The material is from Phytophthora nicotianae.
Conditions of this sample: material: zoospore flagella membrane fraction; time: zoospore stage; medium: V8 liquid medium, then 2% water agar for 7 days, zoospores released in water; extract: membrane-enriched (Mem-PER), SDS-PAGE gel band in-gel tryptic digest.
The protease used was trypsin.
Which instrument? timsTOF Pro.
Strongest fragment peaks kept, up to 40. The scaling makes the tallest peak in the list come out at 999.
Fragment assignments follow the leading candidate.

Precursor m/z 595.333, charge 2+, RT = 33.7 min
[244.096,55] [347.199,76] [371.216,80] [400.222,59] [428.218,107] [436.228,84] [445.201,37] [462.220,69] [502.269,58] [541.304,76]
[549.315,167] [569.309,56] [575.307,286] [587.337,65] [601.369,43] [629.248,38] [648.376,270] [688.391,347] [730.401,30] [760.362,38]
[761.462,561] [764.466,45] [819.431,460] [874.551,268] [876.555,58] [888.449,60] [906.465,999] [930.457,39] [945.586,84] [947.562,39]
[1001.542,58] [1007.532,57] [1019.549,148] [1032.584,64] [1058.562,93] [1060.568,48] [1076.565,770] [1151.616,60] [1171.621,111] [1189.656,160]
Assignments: {"y4": 462.22, "y5 +L": 575.31, "y6 +I": 688.39, "y7 +M": 819.43, "y8 +S": 906.47, "y9 +L": 1019.55, "y10 +G": 1076.57, "b5": 502.27, "y8-18": 888.45, "y9-18": 1001.54, "y10-18": 1058.56, "prec": 1189.66}
Matches:
1. IGLSMILDAEK (prob. 99%)
Intensity explained: 56%
Backbone bonds with an ion: 7 of 10
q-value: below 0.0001
Observed mass: 1188.651 Da
Apparently also in the isolation window: AGDALLVLSAMK, charge 2, m/z 594.84; its peaks: b3 244.10, b5 428.22, y4 436.23, b6 541.30, y6 648.38, y7 761.46, y8 874.55, y9 945.59